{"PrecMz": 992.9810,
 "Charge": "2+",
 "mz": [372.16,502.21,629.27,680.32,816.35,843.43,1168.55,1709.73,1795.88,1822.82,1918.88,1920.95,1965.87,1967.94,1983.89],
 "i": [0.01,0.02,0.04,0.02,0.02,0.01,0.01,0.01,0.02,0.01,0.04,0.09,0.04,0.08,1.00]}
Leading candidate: M(ox)REC(cam)ISIHVGQAGVQIGN
ID confidence: 60%
Measured neutral mass: 1983.947 Da
Peaks accounted for: 843.43 = y9, 1795.88 = b16

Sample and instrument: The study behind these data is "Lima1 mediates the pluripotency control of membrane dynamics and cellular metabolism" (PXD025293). The sample originates from Mus musculus. Sample conditions: treatment: proximity-dependent biotinylation of Lima1 interactors; extract: anti-biotin antibody enrichment of biotinylated peptides. The digest was prepared with trypsin. MS/MS acquired on timsTOF Pro. Processing: isotope clusters collapsed and converted to charge 1; other peaks left as measured.